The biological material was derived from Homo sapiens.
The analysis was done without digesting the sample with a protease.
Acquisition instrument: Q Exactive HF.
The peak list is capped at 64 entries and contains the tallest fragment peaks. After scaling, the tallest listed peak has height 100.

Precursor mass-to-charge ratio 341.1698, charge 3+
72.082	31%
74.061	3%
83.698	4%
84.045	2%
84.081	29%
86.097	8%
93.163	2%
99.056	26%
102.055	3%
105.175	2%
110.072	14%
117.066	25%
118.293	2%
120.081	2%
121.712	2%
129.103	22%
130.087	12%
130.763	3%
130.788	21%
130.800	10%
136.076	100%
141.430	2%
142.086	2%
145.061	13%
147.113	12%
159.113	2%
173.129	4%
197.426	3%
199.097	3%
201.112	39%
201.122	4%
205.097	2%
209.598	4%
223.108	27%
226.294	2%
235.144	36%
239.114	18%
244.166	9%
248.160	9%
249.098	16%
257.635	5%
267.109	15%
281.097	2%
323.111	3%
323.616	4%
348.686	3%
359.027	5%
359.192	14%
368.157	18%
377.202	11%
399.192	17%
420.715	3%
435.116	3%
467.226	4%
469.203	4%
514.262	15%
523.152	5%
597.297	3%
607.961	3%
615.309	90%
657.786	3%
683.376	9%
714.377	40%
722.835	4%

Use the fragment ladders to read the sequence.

In neutral form, the 3+ precursor at m/z 341.1698 has a mass of 1020.488 Da.

y series (read from the C-terminus; start 19.018, water plus a proton):
y1 147.113: +128.095 = K
y2 248.160: +101.047 = T
y3 377.202: +129.042 = E
y4 514.262: +137.060 = H
y5 615.309: +101.047 = T
y6 714.377: +99.068 = V
Delta mass, final y ion to intact peptide (MH+): 307.12 = a stretch of undetermined residues

Partial sequence: (307.12 Da)VTHETK.

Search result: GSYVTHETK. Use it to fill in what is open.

307.12 Da is GSY, whose residues add up to 307.117.
Calculated mass 1020.488 Da; observed 1020.488 Da.

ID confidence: firm
Assignments: 147.113: y1 | 74.061: y1++ | 248.160: y2 | 377.202: y3 | 514.262: y4 | 257.635: y4++ | 615.309: y5 | 714.377: y6 | 145.061: b2 | 129.103: y1-H2O | 130.087: y1-NH3 | 359.192: y3-H2O | 597.297: y5-H2O | 348.686: y6-H2O++ | 117.066: a2 | 173.129: VT-CO internal | 201.122: VT internal | 239.114: TH internal | 249.098: HE-H2O internal | 267.109: HE internal | 368.157: THE internal | 467.226: VTHE internal | 469.203: THET internal | 72.082: Imm-V | 84.045: Imm-E-H2O | 84.081: Imm-K-NH3 | 102.055: Imm-E | 110.072: Imm-H | 136.076: Imm-Y